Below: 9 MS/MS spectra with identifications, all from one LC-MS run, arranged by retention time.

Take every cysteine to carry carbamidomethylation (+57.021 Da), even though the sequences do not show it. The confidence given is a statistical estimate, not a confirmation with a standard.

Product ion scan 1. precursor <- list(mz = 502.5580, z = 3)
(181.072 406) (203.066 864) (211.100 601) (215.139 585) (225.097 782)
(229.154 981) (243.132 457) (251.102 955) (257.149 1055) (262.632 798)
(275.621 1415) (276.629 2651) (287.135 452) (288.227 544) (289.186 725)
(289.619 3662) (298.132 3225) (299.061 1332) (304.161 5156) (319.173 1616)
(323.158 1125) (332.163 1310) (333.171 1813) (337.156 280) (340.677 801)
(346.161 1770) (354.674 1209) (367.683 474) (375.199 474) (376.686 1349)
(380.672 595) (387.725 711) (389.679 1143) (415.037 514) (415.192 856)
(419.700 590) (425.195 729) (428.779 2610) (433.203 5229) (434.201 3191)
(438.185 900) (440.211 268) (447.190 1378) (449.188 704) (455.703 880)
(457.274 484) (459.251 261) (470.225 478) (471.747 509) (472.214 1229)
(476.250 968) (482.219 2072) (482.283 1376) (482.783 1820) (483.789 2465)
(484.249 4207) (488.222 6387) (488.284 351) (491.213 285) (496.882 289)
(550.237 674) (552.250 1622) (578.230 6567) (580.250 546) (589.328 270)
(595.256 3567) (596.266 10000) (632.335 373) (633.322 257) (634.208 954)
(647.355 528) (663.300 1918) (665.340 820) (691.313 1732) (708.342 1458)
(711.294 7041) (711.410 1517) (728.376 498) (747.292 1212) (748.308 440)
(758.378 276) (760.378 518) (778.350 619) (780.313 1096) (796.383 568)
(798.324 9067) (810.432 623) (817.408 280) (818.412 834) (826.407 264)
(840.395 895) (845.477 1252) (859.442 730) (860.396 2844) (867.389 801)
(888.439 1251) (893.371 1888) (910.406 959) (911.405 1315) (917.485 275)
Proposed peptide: (+43.01)-HREELSDYEER [0.99]
Intensity explained: 51%; Bond coverage: 7 of 10; Species: Homo sapiens
Interpreted peaks:
  304.161 y2
  433.203 y3
  596.266 y4
  711.294 y5
  798.324 y6
  911.405 y7
  663.300 y10++
  181.072 b1
  595.256 b4
  298.132 b4++
  708.342 b5
  354.674 b5++
  910.406 b7
  455.703 b7++
  287.135 y2-NH3
  415.192 y3-H2O
  780.313 y6-H2O
  449.188 b3-NH3
  225.097 b3-NH3++
  578.230 b4-NH3
  289.619 b4-NH3++
  691.313 b5-NH3
  346.161 b5-NH3++
  778.350 b6-NH3
  389.679 b6-NH3++
  893.371 b7-NH3
  447.190 b7-NH3++
  496.882 p-NH3+++
  203.066 SD internal
  215.139 EL-CO internal
  243.132 EL internal

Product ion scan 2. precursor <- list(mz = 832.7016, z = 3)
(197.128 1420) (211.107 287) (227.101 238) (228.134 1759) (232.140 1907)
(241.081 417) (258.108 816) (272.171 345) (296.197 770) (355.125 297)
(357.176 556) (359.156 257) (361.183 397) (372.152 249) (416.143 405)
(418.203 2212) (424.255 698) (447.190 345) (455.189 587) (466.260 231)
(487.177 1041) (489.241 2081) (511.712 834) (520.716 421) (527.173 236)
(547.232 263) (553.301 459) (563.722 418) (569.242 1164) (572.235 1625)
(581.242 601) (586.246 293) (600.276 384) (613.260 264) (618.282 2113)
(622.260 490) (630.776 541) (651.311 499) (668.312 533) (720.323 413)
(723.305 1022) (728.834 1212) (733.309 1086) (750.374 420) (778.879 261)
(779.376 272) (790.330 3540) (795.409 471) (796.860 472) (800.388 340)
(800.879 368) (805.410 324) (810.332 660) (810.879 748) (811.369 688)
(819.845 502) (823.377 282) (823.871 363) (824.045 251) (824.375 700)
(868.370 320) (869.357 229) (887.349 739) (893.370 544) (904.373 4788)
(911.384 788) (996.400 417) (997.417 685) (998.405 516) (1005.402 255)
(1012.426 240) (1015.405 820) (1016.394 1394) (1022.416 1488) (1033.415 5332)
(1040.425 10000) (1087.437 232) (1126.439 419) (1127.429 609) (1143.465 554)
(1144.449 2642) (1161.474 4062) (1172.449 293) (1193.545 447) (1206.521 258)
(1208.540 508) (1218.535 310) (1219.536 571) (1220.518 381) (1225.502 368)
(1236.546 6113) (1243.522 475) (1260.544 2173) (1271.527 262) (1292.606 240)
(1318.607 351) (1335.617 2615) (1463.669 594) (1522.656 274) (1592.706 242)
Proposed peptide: (+43.01)-EENAVHSTEPVVQENGDEAGEGR [0.99]
Intensity explained: 82%; Bond coverage: 19 of 22; Species: Homo sapiens
Interpreted peaks:
  232.140 y2
  361.183 y3
  418.203 y4
  489.241 y5
  618.282 y6
  733.309 y7
  790.330 y8
  904.373 y9
  1033.415 y10
  1161.474 y11
  581.242 y11++
  1260.544 y12
  630.776 y12++
  728.834 y14++
  416.143 b3
  487.177 b4
  586.246 b5
  723.305 b6
  810.332 b7
  911.384 b8
  1040.425 b9
  520.716 b9++
  569.242 b10++
  1236.546 b11
  1335.617 b12
  668.312 b12++
  1463.669 b13
  1592.706 b14
  796.860 b14++
  600.276 y6-H2O
  887.349 y9-NH3
  1015.405 y10-H2O
  1016.394 y10-NH3
  1143.465 y11-H2O
  1144.449 y11-NH3
  572.235 y11-H2O++
  1243.522 y12-NH3
  622.260 y12-NH3++
  720.323 y14-NH3++
  893.370 b8-H2O
  447.190 b8-H2O++
  1022.416 b9-H2O
  511.712 b9-H2O++
  1218.535 b11-H2O
  1012.426 a9
  197.128 PV internal
  227.101 EP internal
  228.134 VQ internal
  258.108 QE internal
  296.197 PVV internal
  357.176 VQE internal
  372.152 QEN internal
  424.255 PVVQ internal
  455.189 HSTE internal

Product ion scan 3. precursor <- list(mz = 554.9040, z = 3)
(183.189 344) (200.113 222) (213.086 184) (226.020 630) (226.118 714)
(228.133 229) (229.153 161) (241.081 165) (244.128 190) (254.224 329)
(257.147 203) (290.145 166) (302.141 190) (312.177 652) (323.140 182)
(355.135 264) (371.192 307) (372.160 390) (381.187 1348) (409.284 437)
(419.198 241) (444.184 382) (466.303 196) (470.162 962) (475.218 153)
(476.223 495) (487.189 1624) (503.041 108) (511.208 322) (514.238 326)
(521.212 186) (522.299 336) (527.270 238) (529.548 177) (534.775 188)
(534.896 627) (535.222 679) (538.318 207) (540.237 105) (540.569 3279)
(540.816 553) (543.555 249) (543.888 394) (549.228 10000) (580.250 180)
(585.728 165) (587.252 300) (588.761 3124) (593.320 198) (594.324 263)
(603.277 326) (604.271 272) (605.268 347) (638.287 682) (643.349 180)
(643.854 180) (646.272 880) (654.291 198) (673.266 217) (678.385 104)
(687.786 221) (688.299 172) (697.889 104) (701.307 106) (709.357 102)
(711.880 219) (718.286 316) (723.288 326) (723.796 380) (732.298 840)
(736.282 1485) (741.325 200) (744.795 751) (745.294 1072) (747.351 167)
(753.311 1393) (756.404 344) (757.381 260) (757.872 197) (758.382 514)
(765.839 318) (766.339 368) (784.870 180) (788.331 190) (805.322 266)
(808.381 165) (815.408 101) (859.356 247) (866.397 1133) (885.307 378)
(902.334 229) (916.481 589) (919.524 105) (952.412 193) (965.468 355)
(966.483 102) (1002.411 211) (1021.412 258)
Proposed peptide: (+43.01)-RGDDWNDREWDR [0.99]
Intensity explained: 52%; Bond coverage: 9 of 11; Species: Homo sapiens
Interpreted peaks:
  290.145 y2
  476.223 y3
  605.268 y4
  381.187 y5++
  588.761 y8++
  646.272 y9++
  732.298 y11++
  200.113 b1
  372.160 b3
  487.189 b4
  673.266 b5
  902.334 b7
  744.795 b11++
  587.252 y4-H2O
  859.356 y6-NH3
  580.250 y8-NH3++
  723.288 y11-H2O++
  355.135 b3-NH3
  470.162 b4-NH3
  885.307 b7-NH3
  521.212 b8-NH3++
  585.728 b9-NH3++
  736.282 b11-NH3++
  549.228 p-NH3+++
  723.796 y11-H2O++ iso1
  745.294 b11++ iso1

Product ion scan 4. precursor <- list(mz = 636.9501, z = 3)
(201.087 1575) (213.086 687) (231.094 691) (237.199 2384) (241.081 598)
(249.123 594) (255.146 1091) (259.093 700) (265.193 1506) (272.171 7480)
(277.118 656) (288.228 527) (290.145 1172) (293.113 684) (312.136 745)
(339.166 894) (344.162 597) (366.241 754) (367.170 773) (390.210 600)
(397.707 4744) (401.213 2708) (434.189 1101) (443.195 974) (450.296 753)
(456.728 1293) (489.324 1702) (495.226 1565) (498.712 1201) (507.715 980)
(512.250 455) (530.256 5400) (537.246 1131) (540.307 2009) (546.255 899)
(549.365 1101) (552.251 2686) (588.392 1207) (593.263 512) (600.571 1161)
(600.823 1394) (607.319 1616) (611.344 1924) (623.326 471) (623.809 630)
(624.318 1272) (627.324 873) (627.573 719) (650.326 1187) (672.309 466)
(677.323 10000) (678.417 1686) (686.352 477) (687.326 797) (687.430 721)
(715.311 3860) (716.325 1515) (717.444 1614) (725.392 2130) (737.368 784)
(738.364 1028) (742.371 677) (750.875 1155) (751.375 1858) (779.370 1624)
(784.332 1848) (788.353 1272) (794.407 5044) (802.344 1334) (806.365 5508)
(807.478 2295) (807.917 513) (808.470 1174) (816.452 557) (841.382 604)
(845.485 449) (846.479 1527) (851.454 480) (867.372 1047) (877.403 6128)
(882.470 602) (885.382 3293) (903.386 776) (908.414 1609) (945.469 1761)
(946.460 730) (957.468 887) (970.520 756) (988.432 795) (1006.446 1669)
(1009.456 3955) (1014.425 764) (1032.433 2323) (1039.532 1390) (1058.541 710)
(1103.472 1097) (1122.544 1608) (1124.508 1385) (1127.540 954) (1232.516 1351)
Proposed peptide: (+43.01)-VSHQGYSTEAEFEEPR [0.99]
Intensity explained: 45%; Bond coverage: 12 of 15; Species: Homo sapiens
Interpreted peaks:
  272.171 y2
  401.213 y3
  530.256 y4
  677.323 y5
  339.166 y5++
  806.365 y6
  877.403 y7
  1006.446 y8
  367.170 b3
  495.226 b4
  552.251 b5
  715.311 b6
  802.344 b7
  903.386 b8
  1032.433 b9
  1103.472 b10
  1232.516 b11
  255.146 y2-NH3
  512.250 y4-H2O
  788.353 y6-H2O
  988.432 y8-H2O
  784.332 b7-H2O
  885.382 b8-H2O
  443.195 b8-H2O++
  1014.425 b9-H2O
  507.715 b9-H2O++
  201.087 EA internal
  241.081 EE-H2O internal
  249.123 EF-CO internal
  259.093 EE internal
  277.118 EF internal

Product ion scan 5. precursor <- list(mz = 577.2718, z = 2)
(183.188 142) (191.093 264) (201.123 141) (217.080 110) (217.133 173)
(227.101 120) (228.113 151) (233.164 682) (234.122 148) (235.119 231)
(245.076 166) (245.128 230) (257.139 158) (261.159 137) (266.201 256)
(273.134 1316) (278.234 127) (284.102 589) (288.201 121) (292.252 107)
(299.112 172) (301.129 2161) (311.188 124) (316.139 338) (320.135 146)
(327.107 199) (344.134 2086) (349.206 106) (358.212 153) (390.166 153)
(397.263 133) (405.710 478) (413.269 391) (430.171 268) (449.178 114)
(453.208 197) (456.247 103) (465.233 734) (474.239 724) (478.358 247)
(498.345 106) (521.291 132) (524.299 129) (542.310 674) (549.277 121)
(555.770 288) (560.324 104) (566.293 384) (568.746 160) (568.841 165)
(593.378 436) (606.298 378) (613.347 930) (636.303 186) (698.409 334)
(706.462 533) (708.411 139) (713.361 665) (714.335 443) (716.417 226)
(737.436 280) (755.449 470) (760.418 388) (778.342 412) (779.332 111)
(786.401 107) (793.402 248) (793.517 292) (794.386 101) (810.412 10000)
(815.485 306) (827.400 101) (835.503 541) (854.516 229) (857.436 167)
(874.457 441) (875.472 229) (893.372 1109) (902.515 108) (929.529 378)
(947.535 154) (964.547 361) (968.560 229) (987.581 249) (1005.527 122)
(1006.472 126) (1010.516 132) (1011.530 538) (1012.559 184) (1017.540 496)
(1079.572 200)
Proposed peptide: (+43.01)-YHPFLYDR [0.98]
Intensity explained: 44%; Bond coverage: 5 of 7; Species: Homo sapiens
Interpreted peaks:
  453.208 y3
  566.293 y4
  713.361 y5
  810.412 y6
  405.710 y6++
  474.239 y7++
  344.134 b2
  465.233 y7-H2O++
  316.139 a2
  217.133 PF-CO internal
  233.164 FL-CO internal
  235.119 HP internal
  245.128 PF internal
  261.159 FL internal
  358.212 PFL internal
  636.303 PFLYD internal

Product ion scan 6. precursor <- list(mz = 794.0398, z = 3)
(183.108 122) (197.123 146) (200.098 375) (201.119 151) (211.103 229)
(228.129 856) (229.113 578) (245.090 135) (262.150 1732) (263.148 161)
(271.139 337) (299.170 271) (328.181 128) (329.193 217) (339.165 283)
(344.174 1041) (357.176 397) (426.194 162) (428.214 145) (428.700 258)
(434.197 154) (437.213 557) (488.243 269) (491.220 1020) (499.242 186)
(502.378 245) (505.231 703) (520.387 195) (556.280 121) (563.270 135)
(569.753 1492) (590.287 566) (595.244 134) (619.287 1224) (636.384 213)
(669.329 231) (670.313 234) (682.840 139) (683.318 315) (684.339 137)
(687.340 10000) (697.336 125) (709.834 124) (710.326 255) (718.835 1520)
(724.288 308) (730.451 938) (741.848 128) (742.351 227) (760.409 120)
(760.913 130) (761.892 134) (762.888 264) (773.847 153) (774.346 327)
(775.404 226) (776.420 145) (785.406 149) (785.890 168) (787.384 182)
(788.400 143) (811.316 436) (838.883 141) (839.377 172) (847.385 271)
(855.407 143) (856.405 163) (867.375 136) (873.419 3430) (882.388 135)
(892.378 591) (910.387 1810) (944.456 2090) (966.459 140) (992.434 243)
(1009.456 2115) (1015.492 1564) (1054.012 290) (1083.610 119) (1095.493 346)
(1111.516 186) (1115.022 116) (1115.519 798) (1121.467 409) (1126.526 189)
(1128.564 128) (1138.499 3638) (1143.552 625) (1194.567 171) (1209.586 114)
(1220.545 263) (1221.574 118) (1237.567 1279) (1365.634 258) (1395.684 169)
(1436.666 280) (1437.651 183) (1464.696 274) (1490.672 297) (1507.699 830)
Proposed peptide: (+43.01)-GLEDHESVVEVQAAWPVGGDSR [0.99]
Intensity explained: 78%; Bond coverage: 15 of 21; Species: Homo sapiens
Interpreted peaks:
  262.150 y2
  434.197 y4
  491.220 y5
  590.287 y6
  687.340 y7
  344.174 y7++
  873.419 y8
  437.213 y8++
  944.456 y9
  1015.492 y10
  1143.552 y11
  785.406 y15++
  595.244 b5
  724.288 b6
  811.316 b7
  910.387 b8
  1009.456 b9
  505.231 b9++
  1138.499 b10
  569.753 b10++
  1237.567 b11
  619.287 b11++
  1365.634 b12
  683.318 b12++
  1436.666 b13
  718.835 b13++
  1507.699 b14
  847.385 b15++
  669.329 y7-H2O
  670.313 y7-NH3
  855.407 y8-H2O
  428.700 y8-NH3++
  499.242 y10-H2O++
  1126.526 y11-NH3
  563.270 y11-H2O++
  892.378 b8-H2O
  709.834 b13-H2O++
  710.326 b13-NH3++
  1490.672 b14-NH3
  838.883 b15-NH3++
  882.388 a8
  271.139 QAA internal
  299.170 VQA internal
  339.165 EVQ-H2O internal
  357.176 EVQ internal
  426.194 PVGGD internal
  428.214 EVQA internal

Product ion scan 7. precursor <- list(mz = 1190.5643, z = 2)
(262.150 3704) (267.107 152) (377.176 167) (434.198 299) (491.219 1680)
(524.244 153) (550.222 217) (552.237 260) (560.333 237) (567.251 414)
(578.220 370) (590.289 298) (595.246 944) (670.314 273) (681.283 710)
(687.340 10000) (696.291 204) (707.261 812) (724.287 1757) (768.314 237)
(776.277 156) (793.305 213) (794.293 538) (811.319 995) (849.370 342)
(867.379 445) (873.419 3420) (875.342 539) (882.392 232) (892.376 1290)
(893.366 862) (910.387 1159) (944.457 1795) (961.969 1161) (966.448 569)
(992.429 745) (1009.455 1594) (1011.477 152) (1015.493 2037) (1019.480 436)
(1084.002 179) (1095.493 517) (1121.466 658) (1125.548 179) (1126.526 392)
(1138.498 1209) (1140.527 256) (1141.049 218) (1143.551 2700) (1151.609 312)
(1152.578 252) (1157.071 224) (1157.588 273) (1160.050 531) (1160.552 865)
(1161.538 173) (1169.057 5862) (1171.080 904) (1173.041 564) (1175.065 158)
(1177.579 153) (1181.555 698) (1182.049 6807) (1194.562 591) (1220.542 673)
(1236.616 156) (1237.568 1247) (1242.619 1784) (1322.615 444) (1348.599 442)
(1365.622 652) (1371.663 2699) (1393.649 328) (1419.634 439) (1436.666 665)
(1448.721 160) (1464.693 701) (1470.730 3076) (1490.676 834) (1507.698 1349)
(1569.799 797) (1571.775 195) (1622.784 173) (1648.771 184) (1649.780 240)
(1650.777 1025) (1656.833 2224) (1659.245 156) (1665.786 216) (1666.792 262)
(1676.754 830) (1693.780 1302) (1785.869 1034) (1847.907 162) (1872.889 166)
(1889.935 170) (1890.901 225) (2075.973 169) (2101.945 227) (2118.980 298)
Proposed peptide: (+43.01)-GLEDHESVVEVQAAWPVGGDSR [0.99]
Intensity explained: 73%; Bond coverage: 19 of 21; Species: Homo sapiens
Interpreted peaks:
  262.150 y2
  377.176 y3
  434.198 y4
  491.219 y5
  590.289 y6
  687.340 y7
  873.419 y8
  944.457 y9
  1015.493 y10
  1143.551 y11
  1242.619 y12
  1371.663 y13
  1470.730 y14
  1569.799 y15
  1656.833 y16
  1785.869 y17
  961.969 y18++
  1019.480 y19++
  1084.002 y20++
  595.246 b5
  724.287 b6
  811.319 b7
  910.387 b8
  1009.455 b9
  1138.498 b10
  1237.568 b11
  1365.622 b12
  1436.666 b13
  1507.698 b14
  1693.780 b15
  2118.980 b20
  670.314 y7-NH3
  1125.548 y11-H2O
  1126.526 y11-NH3
  793.305 b7-H2O
  892.376 b8-H2O
  1348.599 b12-NH3
  1419.634 b13-NH3
  1490.676 b14-NH3
  1676.754 b15-NH3
  2101.945 b20-NH3
  567.251 a5
  696.291 a6
  882.392 a8
  1665.786 a15
  1181.555 p-H2O++
  1182.049 p-NH3++
  267.107 HE internal
  1666.792 a15 iso1

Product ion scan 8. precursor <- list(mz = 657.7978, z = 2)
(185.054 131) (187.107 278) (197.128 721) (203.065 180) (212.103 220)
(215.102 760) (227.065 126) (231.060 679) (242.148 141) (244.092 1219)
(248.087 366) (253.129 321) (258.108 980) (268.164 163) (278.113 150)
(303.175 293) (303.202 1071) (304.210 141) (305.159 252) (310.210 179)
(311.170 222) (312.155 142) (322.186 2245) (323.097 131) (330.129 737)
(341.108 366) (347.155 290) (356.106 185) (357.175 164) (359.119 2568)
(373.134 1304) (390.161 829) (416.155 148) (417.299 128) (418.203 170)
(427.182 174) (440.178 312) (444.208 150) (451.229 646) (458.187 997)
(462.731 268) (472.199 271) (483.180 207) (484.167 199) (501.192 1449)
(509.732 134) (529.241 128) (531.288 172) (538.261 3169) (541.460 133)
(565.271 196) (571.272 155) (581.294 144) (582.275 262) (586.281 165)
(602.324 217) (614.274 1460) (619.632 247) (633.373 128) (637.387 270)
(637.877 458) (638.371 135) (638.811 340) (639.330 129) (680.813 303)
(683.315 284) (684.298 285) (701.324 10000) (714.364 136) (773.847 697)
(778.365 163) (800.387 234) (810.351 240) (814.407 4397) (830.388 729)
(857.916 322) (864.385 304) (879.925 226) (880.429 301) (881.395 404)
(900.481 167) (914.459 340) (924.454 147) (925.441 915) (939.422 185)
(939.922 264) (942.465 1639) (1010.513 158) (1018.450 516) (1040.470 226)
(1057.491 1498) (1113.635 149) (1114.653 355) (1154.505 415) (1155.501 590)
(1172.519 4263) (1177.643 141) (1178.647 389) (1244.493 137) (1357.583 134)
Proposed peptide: (+43.01)-VDDQIYSEFR [0.99]
Intensity explained: 68%; Bond coverage: 8 of 9; Species: Homo sapiens
Interpreted peaks:
  322.186 y2
  451.229 y3
  538.261 y4
  701.324 y5
  814.407 y6
  942.465 y7
  1057.491 y8
  1172.519 y9
  258.108 b2
  373.134 b3
  501.192 b4
  614.274 b5
  305.159 y2-NH3
  683.315 y5-H2O
  684.298 y5-NH3
  924.454 y7-H2O
  925.441 y7-NH3
  462.731 y7-H2O++
  1040.470 y8-NH3
  1154.505 y9-H2O
  1155.501 y9-NH3
  483.180 b4-H2O
  484.167 b4-NH3
  586.281 a5
  203.065 DD-CO internal
  231.060 DD internal
  242.148 QI internal
  244.092 DQ internal
  357.175 DQI internal
  359.119 DDQ internal
  472.199 DDQI internal

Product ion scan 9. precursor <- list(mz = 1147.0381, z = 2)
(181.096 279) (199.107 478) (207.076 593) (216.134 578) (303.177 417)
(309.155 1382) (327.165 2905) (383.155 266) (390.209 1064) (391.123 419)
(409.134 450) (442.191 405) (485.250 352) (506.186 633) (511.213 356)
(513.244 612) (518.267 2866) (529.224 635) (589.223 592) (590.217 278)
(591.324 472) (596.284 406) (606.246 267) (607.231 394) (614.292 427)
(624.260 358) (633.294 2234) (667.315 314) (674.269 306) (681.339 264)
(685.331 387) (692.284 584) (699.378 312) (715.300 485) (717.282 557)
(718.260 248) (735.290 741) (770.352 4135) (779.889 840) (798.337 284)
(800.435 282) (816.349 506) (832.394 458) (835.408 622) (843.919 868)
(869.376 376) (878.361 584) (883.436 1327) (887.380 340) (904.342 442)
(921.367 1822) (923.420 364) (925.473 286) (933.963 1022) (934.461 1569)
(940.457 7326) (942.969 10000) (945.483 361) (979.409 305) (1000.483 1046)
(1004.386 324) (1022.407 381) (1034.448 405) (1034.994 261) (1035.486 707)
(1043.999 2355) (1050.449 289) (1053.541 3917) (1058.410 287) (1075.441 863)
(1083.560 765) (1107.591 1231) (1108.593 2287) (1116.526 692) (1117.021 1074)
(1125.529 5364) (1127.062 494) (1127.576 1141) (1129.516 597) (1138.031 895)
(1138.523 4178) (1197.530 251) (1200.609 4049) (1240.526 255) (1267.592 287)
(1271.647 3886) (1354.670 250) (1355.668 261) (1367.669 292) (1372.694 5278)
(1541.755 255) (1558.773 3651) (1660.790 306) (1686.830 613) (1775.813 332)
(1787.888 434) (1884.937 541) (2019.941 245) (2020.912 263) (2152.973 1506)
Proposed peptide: (+43.01)-YSDPTQWTAFLGLHDQSQR [0.99]
Intensity explained: 74%; Bond coverage: 17 of 18; Species: Homo sapiens
Interpreted peaks:
  303.177 y2
  390.209 y3
  518.267 y4
  633.294 y5
  770.352 y6
  883.436 y7
  940.457 y8
  1053.541 y9
  1200.609 y10
  1271.647 y11
  1372.694 y12
  1558.773 y13
  779.889 y13++
  1686.830 y14
  843.919 y14++
  1787.888 y15
  1884.937 y16
  942.969 y16++
  1000.483 y17++
  1043.999 y18++
  207.076 b1
  409.134 b3
  506.186 b4
  607.231 b5
  735.290 b6
  921.367 b7
  1240.526 b10
  1775.813 b15
  1355.668 y12-NH3
  1541.755 y13-NH3
  835.408 y14-NH3++
  933.963 y16-H2O++
  934.461 y16-NH3++
  1034.994 y18-H2O++
  1035.486 y18-NH3++
  391.123 b3-H2O
  589.223 b5-H2O
  717.282 b6-H2O
  718.260 b6-NH3
  904.342 b7-NH3
  1075.441 b9-H2O
  1138.031 p-H2O++
  1138.523 p-NH3++
  181.096 PT-H2O internal
  199.107 PT internal
  309.155 PTQ-H2O internal
  327.165 PTQ internal
  442.191 DPTQ internal
  513.244 PTQW internal
  614.292 PTQWT internal
  685.331 PTQWTA internal

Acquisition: Taxon: Homo sapiens. The sample: strain: BT-474; material: cultured breast cancer cells; extract: full proteome, hydrophilic strong anion exchange fractionation; fraction: 21. Proteolysis: trypsin. Acquired with HCD fragmentation.